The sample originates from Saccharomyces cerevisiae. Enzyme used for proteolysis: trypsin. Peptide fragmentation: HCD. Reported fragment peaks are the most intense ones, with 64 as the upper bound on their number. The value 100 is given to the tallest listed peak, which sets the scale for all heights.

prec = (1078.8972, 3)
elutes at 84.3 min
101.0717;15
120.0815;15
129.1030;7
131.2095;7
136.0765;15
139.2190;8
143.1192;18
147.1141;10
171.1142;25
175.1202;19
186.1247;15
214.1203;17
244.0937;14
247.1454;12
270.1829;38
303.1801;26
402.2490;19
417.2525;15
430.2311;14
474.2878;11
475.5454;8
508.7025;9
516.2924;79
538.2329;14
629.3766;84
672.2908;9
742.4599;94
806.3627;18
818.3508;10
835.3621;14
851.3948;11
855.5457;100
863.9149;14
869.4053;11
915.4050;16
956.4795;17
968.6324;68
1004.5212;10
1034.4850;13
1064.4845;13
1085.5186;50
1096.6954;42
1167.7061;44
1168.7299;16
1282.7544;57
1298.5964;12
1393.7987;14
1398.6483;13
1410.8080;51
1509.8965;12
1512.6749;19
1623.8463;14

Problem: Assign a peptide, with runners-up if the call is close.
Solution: GIVFMN(deam)GHVEPDTNVNVQDAQLLLLNVQR
Confidence in the match: 90%

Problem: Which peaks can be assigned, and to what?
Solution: y1 175.12, y2 303.18, y3 402.25, y4 516.29, y5 629.38, y6 742.46, y7 855.55, y8 968.63, y9 1096.70, y11 1282.75, y12 1410.81, y13 1509.90, b2 171.11, b3 270.18, b4 417.25, b9 956.48, b10 1085.52, b13 1398.65, b14 1512.67, b19++ 1034.49, y12-NH3 1393.80, a2 143.12, int. NV-CO 186.12, int. NV 214.12, int. QD 244.09, int. VF 247.15, imm. Q 101.07, imm. F 120.08

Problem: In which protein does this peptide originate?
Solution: Protein ATP11, mitochondrial (ATP11, P32453), residues 247 to 275.

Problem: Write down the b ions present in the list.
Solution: b2, b3, b4, b9, b10, b13, b14 and b19.

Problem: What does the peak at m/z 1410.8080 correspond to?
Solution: That peak, m/z 1410.8080, is y12: the last 12 residues (QDAQLLLLNVQR), charge 1+.